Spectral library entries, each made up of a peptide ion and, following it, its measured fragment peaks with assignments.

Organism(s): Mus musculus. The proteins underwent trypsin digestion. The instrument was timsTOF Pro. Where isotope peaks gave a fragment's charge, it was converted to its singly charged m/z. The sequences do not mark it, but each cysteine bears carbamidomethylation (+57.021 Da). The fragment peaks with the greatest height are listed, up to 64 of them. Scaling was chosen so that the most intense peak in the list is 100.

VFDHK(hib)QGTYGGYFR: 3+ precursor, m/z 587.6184
x:250.158 relInt:2
x:322.183 relInt:3 ion:y2
x:325.161 relInt:2
x:381.681 relInt:2 ion:y6 2+
x:382.191 relInt:3
x:398.699 relInt:2
x:403.700 relInt:2
x:421.212 relInt:5 ion:b6 2+
x:449.220 relInt:2
x:449.734 relInt:2
x:452.212 relInt:2 ion:y8-NH3 2+
x:460.712 relInt:2 ion:y8 2+
x:474.729 relInt:2
x:477.743 relInt:3
x:486.251 relInt:3
x:486.754 relInt:5
x:492.260 relInt:2
x:542.277 relInt:12 ion:y4
x:552.635 relInt:6
x:572.947 relInt:3
x:575.609 relInt:5
x:581.617 relInt:32 ion:precursor-H2O 3+
x:594.260 relInt:3
x:595.288 relInt:3
x:599.294 relInt:70 ion:y5
x:601.783 relInt:3 ion:b10-NH3 2+
x:619.012 relInt:2
x:650.788 relInt:2
x:656.199 relInt:2
x:713.357 relInt:4 ion:b5
x:734.315 relInt:2
x:742.346 relInt:2
x:753.345 relInt:2
x:762.357 relInt:34 ion:y6
x:813.865 relInt:2
x:822.388 relInt:2 ion:y13-H2O 2+
x:822.873 relInt:3 ion:y13-NH3 2+
x:823.399 relInt:2 ion:b6-H2O
x:841.419 relInt:2 ion:b6
x:842.422 relInt:2
x:863.405 relInt:7 ion:y7
x:898.449 relInt:8 ion:b7
x:900.436 relInt:3
x:902.414 relInt:2 ion:y8-H2O
x:920.435 relInt:17 ion:y8
x:981.470 relInt:14 ion:b8-H2O
x:999.490 relInt:22 ion:b8
x:1045.470 relInt:2
x:1049.491 relInt:2
x:1127.508 relInt:3
x:1134.562 relInt:9
x:1144.537 relInt:8 ion:b9-H2O
x:1173.644 relInt:2
x:1220.587 relInt:3
x:1262.614 relInt:3 ion:y10
x:1277.593 relInt:4
x:1515.706 relInt:12
x:1612.907 relInt:2
x:1656.848 relInt:16
x:1661.784 relInt:14 ion:y13
x:1743.832 relInt:57
x:1750.263 relInt:3
x:1760.844 relInt:100 ion:precursor
x:1763.431 relInt:3
Probability correct: 0.90